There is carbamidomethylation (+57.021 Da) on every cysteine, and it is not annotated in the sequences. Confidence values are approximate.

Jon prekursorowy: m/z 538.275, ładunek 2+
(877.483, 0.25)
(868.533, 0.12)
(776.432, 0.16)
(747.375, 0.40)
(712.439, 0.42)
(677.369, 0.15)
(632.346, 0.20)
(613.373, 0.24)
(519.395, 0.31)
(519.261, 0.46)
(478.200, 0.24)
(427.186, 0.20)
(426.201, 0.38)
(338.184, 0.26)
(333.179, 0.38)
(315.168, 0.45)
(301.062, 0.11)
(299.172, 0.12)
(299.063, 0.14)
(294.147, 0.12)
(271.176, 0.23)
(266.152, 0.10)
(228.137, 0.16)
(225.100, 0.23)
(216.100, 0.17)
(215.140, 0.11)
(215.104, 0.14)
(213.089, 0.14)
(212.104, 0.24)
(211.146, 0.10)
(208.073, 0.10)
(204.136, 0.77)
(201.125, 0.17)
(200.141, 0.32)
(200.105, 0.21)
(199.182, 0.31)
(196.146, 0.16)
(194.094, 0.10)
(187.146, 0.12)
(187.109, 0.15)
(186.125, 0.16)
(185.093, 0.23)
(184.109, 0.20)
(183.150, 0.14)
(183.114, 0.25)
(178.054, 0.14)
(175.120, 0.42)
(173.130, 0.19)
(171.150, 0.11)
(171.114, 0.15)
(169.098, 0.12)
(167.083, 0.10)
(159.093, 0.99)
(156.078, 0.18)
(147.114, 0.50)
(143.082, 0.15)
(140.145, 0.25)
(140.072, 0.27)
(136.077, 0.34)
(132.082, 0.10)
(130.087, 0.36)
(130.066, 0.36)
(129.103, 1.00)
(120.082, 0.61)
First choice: QTVDLWEGK
Posterior probability: 0.99
Formula: C48H74N12O16
Monoisotopic mass: 1074.5346 Da
Matched intensity: 41%
Backbone bonds with an ion: 6 of 8
Cleavage: one end was not made by the enzyme
Fragment ions:
(877.483, 0.25) <none>
(868.533, 0.12) <none>
(776.432, 0.16) <none>
(747.375, 0.40) <y6>
(712.439, 0.42) <none>
(677.369, 0.15) <none>
(632.346, 0.20) <y5>
(613.373, 0.24) <none>
(519.395, 0.31) <none>
(519.261, 0.46) <y4>
(478.200, 0.24) <none>
(427.186, 0.20) <b4-NH3>
(426.201, 0.38) <b4-H2O>
(338.184, 0.26) <none>
(333.179, 0.38) <y3>
(315.168, 0.45) <y3-H2O>
(301.062, 0.11) <none>
(299.172, 0.12) <none>
(299.063, 0.14) <none>
(294.147, 0.12) <none>
(271.176, 0.23) <none>
(266.152, 0.10) <none>
(228.137, 0.16) <none>
(225.100, 0.23) <none>
(216.100, 0.17) <none>
(215.140, 0.11) <none>
(215.104, 0.14) <none>
(213.089, 0.14) <b2-NH3>
(212.104, 0.24) <b2-H2O>
(211.146, 0.10) <none>
(208.073, 0.10) <none>
(204.136, 0.77) <y2>
(201.125, 0.17) <none>
(200.141, 0.32) <none>
(200.105, 0.21) <none>
(199.182, 0.31) <none>
(196.146, 0.16) <none>
(194.094, 0.10) <none>
(187.146, 0.12) <none>
(187.109, 0.15) <y2-NH3>
(186.125, 0.16) <y2-H2O>
(185.093, 0.23) <none>
(184.109, 0.20) <none>
(183.150, 0.14) <none>
(183.114, 0.25) <none>
(178.054, 0.14) <none>
(175.120, 0.42) <none>
(173.130, 0.19) <none>
(171.150, 0.11) <none>
(171.114, 0.15) <none>
(169.098, 0.12) <none>
(167.083, 0.10) <none>
(159.093, 0.99) <Imm-W>
(156.078, 0.18) <none>
(147.114, 0.50) <y1>
(143.082, 0.15) <none>
(140.145, 0.25) <none>
(140.072, 0.27) <none>
(136.077, 0.34) <none>
(132.082, 0.10) <none>
(130.087, 0.36) <y1-NH3>
(130.066, 0.36) <none>
(129.103, 1.00) <y1-H2O>
(120.082, 0.61) <none>

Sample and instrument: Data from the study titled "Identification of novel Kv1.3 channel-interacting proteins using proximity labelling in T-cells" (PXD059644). The specimen is from Homo sapiens. Recorded for this sample: strain: Jurkat clone E6-1; material: cells; medium: RPMI-1640 with 10% FBS. Enzyme: trypsin. The instrument in this experiment was Q Exactive. Peaks come from MaxQuant's processed lists, in which most multiply charged fragments are given as 1+.